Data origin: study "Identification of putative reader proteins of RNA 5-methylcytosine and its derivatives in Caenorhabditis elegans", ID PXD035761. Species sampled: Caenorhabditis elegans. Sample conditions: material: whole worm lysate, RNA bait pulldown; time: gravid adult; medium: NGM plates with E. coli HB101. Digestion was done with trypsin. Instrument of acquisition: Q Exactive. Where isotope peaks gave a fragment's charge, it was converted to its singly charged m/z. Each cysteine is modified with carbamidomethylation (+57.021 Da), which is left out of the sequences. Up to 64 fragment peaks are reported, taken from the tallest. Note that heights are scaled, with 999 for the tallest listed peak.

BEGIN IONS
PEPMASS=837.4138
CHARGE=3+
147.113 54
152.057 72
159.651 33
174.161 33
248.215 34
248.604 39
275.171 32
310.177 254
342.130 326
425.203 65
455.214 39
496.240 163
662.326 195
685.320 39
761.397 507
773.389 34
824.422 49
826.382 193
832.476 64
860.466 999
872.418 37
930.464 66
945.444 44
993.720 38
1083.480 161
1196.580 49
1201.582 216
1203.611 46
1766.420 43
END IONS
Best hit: SRGDFVVVPEDLLEQACVAN(+0.98)YK (99%)
Molecular formula: C110H172N28O37S
Mass error: +1.5 ppm
Share of listed intensity explained: 82%
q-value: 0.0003
Protein: Acetyl-CoA carboxylase (pod-2, H2L0M0)
Location: 315-336
Protein's organism: Caenorhabditis elegans
Interpreted peaks:
mz,ion
147.113,y1
310.177,y2
425.203,y3
496.240,y4
826.382,y7
1083.480,y9
1196.580,y10
662.326,b6
761.397,b7
860.466,b8
1201.582,b11
342.130,PED internal
455.214,PEDL internal